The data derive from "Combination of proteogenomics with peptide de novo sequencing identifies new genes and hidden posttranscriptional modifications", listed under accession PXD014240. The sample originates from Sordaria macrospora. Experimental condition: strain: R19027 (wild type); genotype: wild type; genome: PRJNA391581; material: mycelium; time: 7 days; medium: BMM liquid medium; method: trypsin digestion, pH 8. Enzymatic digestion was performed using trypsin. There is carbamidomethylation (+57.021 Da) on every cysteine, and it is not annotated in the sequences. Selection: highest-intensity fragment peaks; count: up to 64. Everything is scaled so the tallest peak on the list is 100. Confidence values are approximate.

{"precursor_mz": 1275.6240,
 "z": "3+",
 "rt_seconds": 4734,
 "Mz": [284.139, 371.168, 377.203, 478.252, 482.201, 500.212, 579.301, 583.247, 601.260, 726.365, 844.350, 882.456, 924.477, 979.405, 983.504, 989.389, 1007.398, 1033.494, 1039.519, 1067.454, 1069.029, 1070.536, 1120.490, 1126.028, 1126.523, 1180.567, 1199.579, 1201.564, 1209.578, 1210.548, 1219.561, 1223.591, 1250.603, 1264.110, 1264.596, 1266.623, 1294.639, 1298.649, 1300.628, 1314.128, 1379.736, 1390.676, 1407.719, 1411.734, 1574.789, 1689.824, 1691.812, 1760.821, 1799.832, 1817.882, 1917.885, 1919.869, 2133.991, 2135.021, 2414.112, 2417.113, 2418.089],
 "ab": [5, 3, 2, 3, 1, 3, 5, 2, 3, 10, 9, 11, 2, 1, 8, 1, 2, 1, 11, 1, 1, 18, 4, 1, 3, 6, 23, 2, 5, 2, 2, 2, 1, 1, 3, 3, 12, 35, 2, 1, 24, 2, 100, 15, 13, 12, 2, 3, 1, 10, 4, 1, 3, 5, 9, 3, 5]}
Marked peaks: 377.203 -> y3; 478.252 -> y4; 579.301 -> y5; 726.365 -> y6; 882.456 -> y8; 983.504 -> y9; 1070.536 -> y10; 1199.579 -> y11; 1298.649 -> y12; 1411.734 -> y13; 1574.789 -> y14; 1689.824 -> y15; 1817.882 -> y17; 2135.021 -> y20; 1209.578 -> y22(2+); 1039.519 -> b8; 1223.591 -> b10; 1294.639 -> b11; 1407.719 -> b12; 1126.028 -> b20(2+); 2414.112 -> b21; 1264.110 -> b22(2+); 1390.676 -> b12-17; 1379.736 -> a12; 284.139 -> internal-PW; 371.168 -> internal-PWS; 500.212 -> internal-PWSE; 601.260 -> internal-PWSET
Sequences that fit: {"VKFYTERDPSAIPWSETGADYIVESTGVFTTTEK": "99%"}
Formula: C173H258N40O58
Cleavages seen: 18 of 33
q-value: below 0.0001
From protein: Glyceraldehyde-3-phosphate dehydrogenase (GPD, Q8WZN0)
Residues: 73-106
Organism: Sordaria macrospora
Measured neutral mass: 3823.850 Da